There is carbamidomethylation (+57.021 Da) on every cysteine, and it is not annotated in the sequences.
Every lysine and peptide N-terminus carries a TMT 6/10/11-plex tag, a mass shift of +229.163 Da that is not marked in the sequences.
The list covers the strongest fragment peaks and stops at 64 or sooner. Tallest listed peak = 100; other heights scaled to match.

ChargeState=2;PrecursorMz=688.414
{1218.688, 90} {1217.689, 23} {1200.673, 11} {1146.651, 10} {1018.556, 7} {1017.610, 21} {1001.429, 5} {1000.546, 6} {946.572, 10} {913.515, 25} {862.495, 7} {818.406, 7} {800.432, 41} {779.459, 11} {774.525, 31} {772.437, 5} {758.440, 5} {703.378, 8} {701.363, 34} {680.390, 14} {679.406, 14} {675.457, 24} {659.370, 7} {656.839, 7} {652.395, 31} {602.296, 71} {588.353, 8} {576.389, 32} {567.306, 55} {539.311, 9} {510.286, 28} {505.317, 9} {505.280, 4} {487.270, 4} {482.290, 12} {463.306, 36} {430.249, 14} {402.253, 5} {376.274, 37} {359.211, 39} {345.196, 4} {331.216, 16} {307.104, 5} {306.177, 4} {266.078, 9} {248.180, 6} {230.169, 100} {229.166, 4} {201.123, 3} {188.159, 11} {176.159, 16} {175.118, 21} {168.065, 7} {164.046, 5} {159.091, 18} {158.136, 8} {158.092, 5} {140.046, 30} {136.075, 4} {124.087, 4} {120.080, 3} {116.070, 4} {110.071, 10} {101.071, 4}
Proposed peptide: EAGDVVLSK, probability 0.99
Modifications: only the fixed ones
Elemental formula: C55[13C]8H108N12[15N]2O19
Matched intensity: 51%
Bonds covered: 8 of 8
Organism: Nematostella vectensis
Measured neutral mass: 1374.813 Da
Fragment ions:
{1218.688, 90}(?) {1217.689, 23}(?) {1200.673, 11}(?) {1146.651, 10}(?) {1018.556, 7}(?) {1017.610, 21}(y8) {1001.429, 5}(?) {1000.546, 6}(b8) {946.572, 10}(y7) {913.515, 25}(b7) {862.495, 7}(?) {818.406, 7}(?) {800.432, 41}(b6) {779.459, 11}(?) {774.525, 31}(y5) {772.437, 5}(a6) {758.440, 5}(?) {703.378, 8}(?) {701.363, 34}(b5) {680.390, 14}(?) {679.406, 14}(precursor-H2O 2+) {675.457, 24}(y4) {659.370, 7}(?) {656.839, 7}(?) {652.395, 31}(?) {602.296, 71}(b4) {588.353, 8}(?) {576.389, 32}(y3) {567.306, 55}(?) {539.311, 9}(?) {510.286, 28}(?) {505.317, 9}(?) {505.280, 4}(?) {487.270, 4}(b3) {482.290, 12}(?) {463.306, 36}(y2) {430.249, 14}(b2) {402.253, 5}(a2) {376.274, 37}(y1) {359.211, 39}(b1) {345.196, 4}(?) {331.216, 16}(a1) {307.104, 5}(?) {306.177, 4}(?) {266.078, 9}(?) {248.180, 6}(?) {230.169, 100}(whole tag) {229.166, 4}(?) {201.123, 3}(internal LS) {188.159, 11}(?) {176.159, 16}(?) {175.118, 21}(?) {168.065, 7}(?) {164.046, 5}(?) {159.091, 18}(?) {158.136, 8}(?) {158.092, 5}(?) {140.046, 30}(?) {136.075, 4}(?) {124.087, 4}(?) {120.080, 3}(?) {116.070, 4}(?) {110.071, 10}(?) {101.071, 4}(?)

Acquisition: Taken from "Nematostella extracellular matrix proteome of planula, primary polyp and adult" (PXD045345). Source species: Nematostella vectensis. The sample: material: decellularized mesoglea (extracellular matrix). Proteins were proteolysed with trypsin. Mass spectrometer used: Q Exactive.